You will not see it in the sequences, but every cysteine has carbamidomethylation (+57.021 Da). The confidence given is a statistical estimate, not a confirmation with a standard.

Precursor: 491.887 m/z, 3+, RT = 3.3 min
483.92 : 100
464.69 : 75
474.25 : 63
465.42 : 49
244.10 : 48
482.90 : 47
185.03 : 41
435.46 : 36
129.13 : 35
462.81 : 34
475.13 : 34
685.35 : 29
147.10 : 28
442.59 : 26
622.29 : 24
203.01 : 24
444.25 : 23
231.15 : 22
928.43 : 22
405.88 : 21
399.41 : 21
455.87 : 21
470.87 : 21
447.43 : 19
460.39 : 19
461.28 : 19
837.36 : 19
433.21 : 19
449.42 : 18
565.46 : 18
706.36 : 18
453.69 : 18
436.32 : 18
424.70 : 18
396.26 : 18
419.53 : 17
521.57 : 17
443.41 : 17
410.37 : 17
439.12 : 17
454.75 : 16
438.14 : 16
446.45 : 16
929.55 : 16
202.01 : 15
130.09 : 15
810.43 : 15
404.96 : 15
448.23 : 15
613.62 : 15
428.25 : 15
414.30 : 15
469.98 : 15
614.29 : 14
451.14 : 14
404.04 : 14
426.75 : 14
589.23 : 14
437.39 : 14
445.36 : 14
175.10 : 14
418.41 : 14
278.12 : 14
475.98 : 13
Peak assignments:
y1-H2O: 129.13
y1: 147.10
a2: 203.01
b2: 231.15
y2: 244.10
y9++: 464.69
y11++: 565.46
y5: 589.23
y12++: 622.29
y9: 928.43
y9 isotope: 929.55
Peptide: DDNSNPGGKTDEPK (confidence 99%)
Modifications: none
Explained intensity: 22%
Bonds covered: 6 of 13
From protein: Secretogranin-3 (SCG3, Q8WXD2)
Position in protein: 389-402
Organism: Homo sapiens
Observed mass: 1472.639 Da

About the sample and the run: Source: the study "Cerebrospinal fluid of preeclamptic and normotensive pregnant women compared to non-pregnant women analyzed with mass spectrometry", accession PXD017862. The specimen is from Homo sapiens. CSF (1 mL) taken before anesthetic administration, centrifuged within one hour, stored at -80 °C; label-free LC-MS/MS on an Orbitrap Fusion Lumos. Sample details: material: cerebrospinal fluid; clinical group: non-pregnant. Peptides were produced with trypsin as the protease. MS/MS on Orbitrap Fusion Lumos, fragmentation by HCD. Fragment masses are of low resolution, good to about 0.5 m/z.